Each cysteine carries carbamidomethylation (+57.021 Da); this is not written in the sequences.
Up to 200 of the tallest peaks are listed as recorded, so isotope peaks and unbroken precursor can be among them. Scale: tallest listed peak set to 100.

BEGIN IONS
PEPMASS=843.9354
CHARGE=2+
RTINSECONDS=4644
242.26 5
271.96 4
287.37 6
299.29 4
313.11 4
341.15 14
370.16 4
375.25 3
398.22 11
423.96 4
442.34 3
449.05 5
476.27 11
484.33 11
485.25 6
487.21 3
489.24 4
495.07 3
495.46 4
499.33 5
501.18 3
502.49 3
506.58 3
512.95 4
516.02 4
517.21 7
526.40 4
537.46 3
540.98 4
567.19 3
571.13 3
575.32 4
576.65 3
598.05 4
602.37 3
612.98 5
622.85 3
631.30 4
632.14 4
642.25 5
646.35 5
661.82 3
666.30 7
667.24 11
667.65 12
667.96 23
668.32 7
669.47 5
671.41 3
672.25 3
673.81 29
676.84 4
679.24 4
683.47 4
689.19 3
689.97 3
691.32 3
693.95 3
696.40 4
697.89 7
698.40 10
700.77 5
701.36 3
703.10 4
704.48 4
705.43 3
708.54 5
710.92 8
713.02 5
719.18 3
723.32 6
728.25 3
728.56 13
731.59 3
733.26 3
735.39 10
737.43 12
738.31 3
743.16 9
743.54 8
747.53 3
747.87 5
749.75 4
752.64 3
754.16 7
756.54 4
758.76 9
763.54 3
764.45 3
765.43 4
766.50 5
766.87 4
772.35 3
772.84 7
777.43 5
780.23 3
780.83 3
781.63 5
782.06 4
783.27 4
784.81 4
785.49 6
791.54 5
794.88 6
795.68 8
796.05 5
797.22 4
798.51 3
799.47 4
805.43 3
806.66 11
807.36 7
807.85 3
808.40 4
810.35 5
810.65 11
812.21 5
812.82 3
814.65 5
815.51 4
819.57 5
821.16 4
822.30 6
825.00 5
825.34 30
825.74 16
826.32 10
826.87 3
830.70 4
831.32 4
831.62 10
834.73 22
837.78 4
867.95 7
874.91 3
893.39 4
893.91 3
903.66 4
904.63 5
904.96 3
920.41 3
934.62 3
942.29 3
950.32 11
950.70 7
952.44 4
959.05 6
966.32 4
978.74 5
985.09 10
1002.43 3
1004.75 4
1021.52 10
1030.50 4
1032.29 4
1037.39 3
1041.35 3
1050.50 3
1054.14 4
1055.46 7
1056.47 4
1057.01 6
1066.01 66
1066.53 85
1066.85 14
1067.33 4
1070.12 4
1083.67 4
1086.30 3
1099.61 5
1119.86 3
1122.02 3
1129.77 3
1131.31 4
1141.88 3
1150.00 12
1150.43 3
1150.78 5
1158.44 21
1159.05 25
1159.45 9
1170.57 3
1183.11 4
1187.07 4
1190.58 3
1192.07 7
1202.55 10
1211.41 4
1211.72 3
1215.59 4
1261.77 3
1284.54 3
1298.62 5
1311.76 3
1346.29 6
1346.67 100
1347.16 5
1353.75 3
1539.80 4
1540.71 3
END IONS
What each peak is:
  476.27 y4
  575.32 y5 +V
  735.39 y6 +C
  1021.52 y10
  1346.67 y13 +PVE
  673.81 y13++
  341.15 b4
  666.30 b7 +PVE
  737.43 b8 +A
  952.44 b11 +GSA
  1298.62 b14 +CVS
  738.31 b8 iso1
Ranked matches:
1) AVAVPVEAGSACVSELK	high, 99%
Formula: C72H123N19O25S
Error: -5.7 ppm
Bond coverage: 7 of 16
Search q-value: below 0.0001
Source protein: Uncharacterized protein (AB1Y20_013656, A0AB34IIF1)
Location: 88-104
Protein's organism: Prymnesium parvum
Neutral mass: 1685.856 Da
Order not shown by the fragments: A1-V4, P5-E7, G9-A11, E15-K17

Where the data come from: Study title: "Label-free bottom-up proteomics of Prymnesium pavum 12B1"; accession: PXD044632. Organism of origin: Prymnesium parvum. Conditions of this sample: strain: 12B1; material: lyophilized cell pellet; extract: tryptic peptides (urea/SDS lysate). Peptides were produced with trypsin as the protease. Fragment spectra were generated by CID and measured on Orbitrap Fusion. Expect fragment mass errors of up to 0.5 m/z.